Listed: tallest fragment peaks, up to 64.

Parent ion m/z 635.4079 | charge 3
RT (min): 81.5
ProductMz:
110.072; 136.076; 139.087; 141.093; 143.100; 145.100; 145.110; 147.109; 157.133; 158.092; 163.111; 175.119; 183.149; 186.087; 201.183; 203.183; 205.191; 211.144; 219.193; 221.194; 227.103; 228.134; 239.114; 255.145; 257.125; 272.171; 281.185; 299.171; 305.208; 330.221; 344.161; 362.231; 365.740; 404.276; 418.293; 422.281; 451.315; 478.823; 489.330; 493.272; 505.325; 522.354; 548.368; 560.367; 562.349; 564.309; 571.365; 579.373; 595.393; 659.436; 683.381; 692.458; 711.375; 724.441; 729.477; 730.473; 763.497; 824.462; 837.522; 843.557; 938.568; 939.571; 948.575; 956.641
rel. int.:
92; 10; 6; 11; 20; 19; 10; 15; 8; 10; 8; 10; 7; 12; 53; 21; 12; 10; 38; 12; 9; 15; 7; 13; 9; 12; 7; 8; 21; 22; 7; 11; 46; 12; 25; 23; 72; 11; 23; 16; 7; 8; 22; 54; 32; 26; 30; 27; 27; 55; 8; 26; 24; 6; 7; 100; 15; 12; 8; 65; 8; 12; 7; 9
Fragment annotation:
451.315 → y1
579.373 → y2
692.458 → y3
763.497 → y4
948.575 → y6
418.293 → b1
489.330 → b2
560.367 → b3
659.436 → b4
730.473 → b5
843.557 → b6
956.641 → b7
562.349 → y2-NH3
257.125 → int NAA
299.171 → int INA
Suggested sequence: (+304.21)-LAAVALINAAIQK(+304.21)
Probability: 99%
Monoisotopic mass: 1903.2080 Da | Intensity explained: 39% | Bonds covered: 11 of 12 | Order not shown by the fragments: N8-A9

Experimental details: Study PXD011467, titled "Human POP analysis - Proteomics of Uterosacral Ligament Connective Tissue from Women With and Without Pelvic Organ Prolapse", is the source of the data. The sample was prepared from Homo sapiens. The proteins were cleaved with trypsin. Measured on Q Exactive.